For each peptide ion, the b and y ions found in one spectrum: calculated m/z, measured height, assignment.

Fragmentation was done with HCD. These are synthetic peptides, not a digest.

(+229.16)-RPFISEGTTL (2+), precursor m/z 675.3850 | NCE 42
132.10 (44.0) (y1)
233.15 (87.0) (y2)
386.27 (70.0) (b1)
415.76 (31.0) (b5^2)
480.28 (68.0) (b6^2)
508.79 (100.0) (b7^2)
559.31 (30.0) (b8^2)
609.84 (18.0) (b9^2)
630.39 (16.0) (b3)
743.48 (9.0) (b4)
959.55 (36.0) (b6)
964.50 (7.0) (y9)
1016.57 (35.0) (b7)
1117.62 (10.0) (b8)

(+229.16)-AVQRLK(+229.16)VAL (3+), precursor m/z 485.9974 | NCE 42
132.10 (18.0) (y1)
203.14 (17.0) (y2)
301.21 (56.0) (b1)
302.21 (6.0) (y3)
342.72 (25.0) (b4^2)
400.28 (100.0) (b2)
464.83 (5.0) (y6^2)
528.33 (32.0) (b3)
528.86 (7.0) (y7^2)
577.89 (3.0) (b6^2)
578.39 (13.0) (y8^2)
627.43 (3.0) (b7^2)
659.47 (22.0) (y4)
684.44 (2.0) (b4)
772.55 (12.0) (y5)
797.52 (19.0) (b5)

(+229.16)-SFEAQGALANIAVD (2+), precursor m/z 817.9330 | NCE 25
233.11 (15.8) (y2)
304.15 (15.8) (y3)
417.23 (10.5) (y4)
531.28 (10.5) (y5)
664.35 (15.8) (b4)
792.41 (26.3) (b5)
849.43 (15.8) (b6)
920.47 (100.0) (b7)
1033.55 (52.6) (b8)
1104.59 (52.6) (b9)
1218.63 (42.1) (b10)
1331.72 (15.8) (b11)
1402.75 (10.5) (b12)

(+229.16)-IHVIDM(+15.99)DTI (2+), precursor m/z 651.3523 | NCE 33
132.10 (3.0) (y1)
233.15 (14.0) (y2)
343.25 (13.0) (b1)
346.74 (10.0) (b4^2)
348.18 (2.0) (y3)
404.25 (51.0) (b5^2)
477.77 (32.0) (b6^2)
480.31 (49.0) (b2)
535.28 (100.0) (b7^2)
579.38 (67.0) (b3)
585.80 (29.0) (b8^2)
610.24 (3.0) (y5)
692.47 (56.0) (b4)
807.49 (31.0) (b5)
954.53 (6.0) (b6)
1069.55 (8.0) (b7)

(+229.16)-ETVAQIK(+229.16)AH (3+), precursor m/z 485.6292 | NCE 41
156.08 (96.0) (y1)
227.11 (22.0) (y2)
292.69 (2.0) (y3^2)
349.23 (2.0) (y4^2)
359.21 (31.0) (b1)
448.78 (2.0) (y6^2)
460.26 (84.0) (b2)
559.33 (100.0) (b3)
584.37 (26.0) (y3)
614.89 (34.0) (b7^2)
630.37 (78.0) (b4)
650.41 (3.0) (b8^2)
697.46 (9.0) (y4)
758.42 (54.0) (b5)
825.51 (3.0) (y5)
871.51 (15.0) (b6)
896.55 (3.0) (y6)

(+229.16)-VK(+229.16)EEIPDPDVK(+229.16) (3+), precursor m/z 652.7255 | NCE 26
344.22 (9.0) (y4^2)
376.28 (4.0) (y1)
408.27 (3.0) (b3^2)
450.26 (10.0) (y6^2)
472.79 (23.0) (b4^2)
475.34 (13.0) (y2)
529.34 (46.0) (b5^2)
577.86 (3.0) (b6^2)
590.37 (2.0) (y3)
635.38 (100.0) (b7^2)
687.42 (55.0) (y4)
741.42 (13.0) (b9^2)
790.95 (1.0) (b10^2)
802.45 (2.0) (y5)
814.47 (2.0) (y10^2)
899.50 (20.0) (y6)
944.58 (3.0) (b4)
1012.59 (2.0) (y7)
1057.67 (7.0) (b5)
1269.75 (2.0) (b7)

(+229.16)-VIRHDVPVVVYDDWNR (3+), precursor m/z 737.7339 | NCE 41
175.12 (41.0) (y1)
289.16 (5.0) (y2)
299.72 (7.0) (b3^2)
329.24 (13.0) (b1)
368.24 (5.0) (b4^2)
425.76 (100.0) (b5^2)
442.32 (8.0) (b2)
475.24 (43.0) (y3)
523.82 (25.0) (b7^2)
573.35 (28.0) (b8^2)
590.27 (24.0) (y4)
598.42 (6.0) (b3)
622.89 (14.0) (b9^2)
672.42 (6.0) (b10^2)
705.30 (4.0) (y5)
811.47 (1.0) (b12^2)
850.51 (13.0) (b5)
868.36 (8.0) (y6)
868.98 (2.0) (b13^2)
949.58 (4.0) (b6)
967.43 (8.0) (y7)
1066.50 (7.0) (y8)
1145.70 (2.0) (b8)
1165.56 (2.0) (y9)
1262.62 (8.0) (y10)
1361.68 (3.0) (y11)

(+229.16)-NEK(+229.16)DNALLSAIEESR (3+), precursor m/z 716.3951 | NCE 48
175.12 (78.0) (y1)
262.15 (100.0) (y2)
344.21 (39.0) (b1)
391.19 (29.0) (y3)
415.76 (8.0) (b3^2)
473.27 (94.0) (b4^2)
520.24 (9.0) (y4)
530.30 (75.0) (b5^2)
565.81 (61.0) (b6^2)
622.36 (28.0) (b7^2)
633.32 (6.0) (y5)
678.90 (9.0) (b8^2)
704.36 (6.0) (y6)
722.41 (3.0) (b9^2)
791.39 (16.0) (y7)
904.47 (11.0) (y8)
1017.56 (3.0) (y9)
1059.58 (5.0) (b5)
1088.59 (3.0) (y10)
1130.62 (1.0) (b6)
1202.64 (7.0) (y11)
1317.66 (1.0) (y12)

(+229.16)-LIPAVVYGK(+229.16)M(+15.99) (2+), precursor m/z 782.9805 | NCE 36
343.25 (90.0) (b1)
456.34 (100.0) (b2)
523.31 (2.0) (y2)
580.33 (7.0) (y3)
611.86 (1.0) (y9^2)
624.43 (8.0) (b4)
700.46 (11.0) (b9^2)
723.50 (13.0) (b5)
743.40 (7.0) (y4)
822.57 (9.0) (b6)
842.46 (6.0) (y5)
985.63 (4.0) (b7)
1042.65 (3.0) (b8)
1109.62 (18.0) (y8)
1222.71 (2.0) (y9)

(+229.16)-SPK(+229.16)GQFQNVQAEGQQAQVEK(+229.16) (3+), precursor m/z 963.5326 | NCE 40
317.20 (21.0) (b1)
376.28 (43.0) (y1)
386.26 (7.0) (b3^2)
414.77 (3.0) (b4^2)
478.80 (19.0) (b5^2)
505.32 (42.0) (y2)
552.33 (16.0) (b6^2)
604.39 (34.0) (y3)
616.36 (39.0) (b7^2)
673.39 (100.0) (b8^2)
722.92 (32.0) (b9^2)
732.45 (22.0) (y4)
771.51 (7.0) (b3)
786.95 (32.0) (b10^2)
803.48 (34.0) (y5)
822.47 (10.0) (b11^2)
828.53 (5.0) (b4)
886.99 (7.0) (b12^2)
915.50 (12.0) (b13^2)
931.54 (13.0) (y6)
956.59 (11.0) (b5)
979.53 (4.0) (b14^2)
1043.56 (3.0) (b15^2)
1059.60 (3.0) (y7)
1103.66 (6.0) (b6)
1116.62 (17.0) (y8)
1192.64 (1.0) (b18^2)
1231.72 (7.0) (b7)
1245.66 (7.0) (y9)
1286.70 (1.0) (y19^2)
1316.70 (9.0) (y10)
1345.76 (13.0) (b8)
1444.83 (6.0) (b9)
1572.89 (3.0) (b10)